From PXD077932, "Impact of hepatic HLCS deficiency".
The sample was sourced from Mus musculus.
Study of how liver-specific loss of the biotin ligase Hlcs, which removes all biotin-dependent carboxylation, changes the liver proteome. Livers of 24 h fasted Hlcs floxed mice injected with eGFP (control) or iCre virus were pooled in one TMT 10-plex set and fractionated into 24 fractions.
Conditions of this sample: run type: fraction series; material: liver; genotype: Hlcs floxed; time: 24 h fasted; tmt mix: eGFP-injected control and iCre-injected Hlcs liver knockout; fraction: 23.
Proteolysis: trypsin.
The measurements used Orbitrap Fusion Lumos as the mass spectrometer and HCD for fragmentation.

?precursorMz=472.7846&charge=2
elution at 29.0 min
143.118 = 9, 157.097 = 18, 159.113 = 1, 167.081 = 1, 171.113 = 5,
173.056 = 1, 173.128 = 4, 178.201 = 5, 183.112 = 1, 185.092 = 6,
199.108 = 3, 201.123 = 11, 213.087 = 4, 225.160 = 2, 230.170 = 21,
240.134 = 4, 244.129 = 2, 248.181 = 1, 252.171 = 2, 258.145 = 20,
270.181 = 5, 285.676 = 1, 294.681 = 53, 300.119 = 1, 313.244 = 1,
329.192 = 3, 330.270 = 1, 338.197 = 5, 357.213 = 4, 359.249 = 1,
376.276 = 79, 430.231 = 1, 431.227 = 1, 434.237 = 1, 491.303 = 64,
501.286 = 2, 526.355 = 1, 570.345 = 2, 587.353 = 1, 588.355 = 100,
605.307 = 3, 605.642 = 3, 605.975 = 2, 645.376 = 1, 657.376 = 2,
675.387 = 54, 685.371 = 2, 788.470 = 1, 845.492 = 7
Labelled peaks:
| m/z | ion |
|---|---|
| 376.276 | y1 |
| 491.303 | y2 |
| 588.355 | y3 |
| 675.387 | y4 |
| 338.197 | y4++ |
| 788.470 | y5 |
| 845.492 | y6 |
| 157.097 | b2 |
| 270.181 | b3 |
| 357.213 | b4 |
| 359.249 | y1-NH3 |
| 570.345 | y3-H2O |
| 657.376 | y4-H2O |
| 329.192 | y4-H2O++ |
| 252.171 | b3-H2O |
| 143.118 | internal-GI-CO |
| 167.081 | internal-SP-H2O |
| 171.113 | internal-GI |
| 173.128 | internal-IS-CO |
| 183.112 | internal-IS-H2O |
| 185.092 | internal-SP |
| 201.123 | internal-IS |
| 213.087 | internal-PD |
| 240.134 | internal-GIS-H2O |
| 258.145 | internal-GIS |
| 300.119 | internal-SPD |
| 230.170 | whole tag |
Assignment: VGISPDK(tmt) (99%)
Monoisotopic mass: 943.5541 Da
Precursor mass error: +0.5 ppm
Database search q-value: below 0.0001
Protein match: Glycine--tRNA ligase (Gars1, Q9CZD3)
Location: 410-416
Protein's organism: Mus musculus
Observed mass: 943.555 Da